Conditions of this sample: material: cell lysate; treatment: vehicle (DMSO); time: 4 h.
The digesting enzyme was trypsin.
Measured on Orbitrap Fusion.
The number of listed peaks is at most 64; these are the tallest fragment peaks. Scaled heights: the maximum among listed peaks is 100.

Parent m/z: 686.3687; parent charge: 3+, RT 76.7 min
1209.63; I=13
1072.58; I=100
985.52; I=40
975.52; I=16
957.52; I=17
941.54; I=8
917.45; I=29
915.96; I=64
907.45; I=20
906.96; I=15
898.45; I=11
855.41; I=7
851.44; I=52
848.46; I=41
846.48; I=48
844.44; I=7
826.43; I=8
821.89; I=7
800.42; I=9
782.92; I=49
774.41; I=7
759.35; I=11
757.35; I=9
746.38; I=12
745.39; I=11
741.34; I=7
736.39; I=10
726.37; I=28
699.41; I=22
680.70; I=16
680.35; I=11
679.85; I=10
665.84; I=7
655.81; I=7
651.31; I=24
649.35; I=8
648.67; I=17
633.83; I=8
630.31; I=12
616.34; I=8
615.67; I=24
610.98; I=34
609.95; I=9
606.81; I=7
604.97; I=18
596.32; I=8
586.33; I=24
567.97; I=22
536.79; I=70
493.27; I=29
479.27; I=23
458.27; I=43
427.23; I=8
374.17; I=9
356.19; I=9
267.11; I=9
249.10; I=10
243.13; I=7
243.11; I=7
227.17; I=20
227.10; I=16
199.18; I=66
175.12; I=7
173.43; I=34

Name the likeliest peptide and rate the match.
LIEHINQHPEFIQPVSR
Confidence in the match: confident, 99%

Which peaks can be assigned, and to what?
175.12 -> y1+; 199.18 -> a2+; 227.10 -> int. PE; 227.17 -> b2+; 243.11 -> int. NQ; 243.13 -> int. IE; 249.10 -> int. EH-H2O; 267.11 -> int. EH; 356.19 -> int. INQ; 374.17 -> int. PEF; 458.27 -> y4+; 479.27 -> y8-H2O++; 493.27 -> b8++; 536.79 -> y9++; 567.97 -> y14+++; 586.33 -> y5+; 596.32 -> y10-H2O++; 610.98 -> y15+++; 648.67 -> y16+++; 679.85 -> b11++; 680.35 -> b11++ 13C; 680.70 -> p-NH3+++; 699.41 -> y6+; 726.37 -> y12++; 736.39 -> b12++; 774.41 -> y13-NH3++; 782.92 -> y13++; 800.42 -> b13++; 846.48 -> y7+; 848.46 -> b7+; 851.44 -> y14++; 906.96 -> y15-H2O++; 907.45 -> y15-NH3++; 915.96 -> y15++; 957.52 -> y8-H2O+; 975.52 -> y8+; 985.52 -> b8+; 1072.58 -> y9+; 1209.63 -> y10+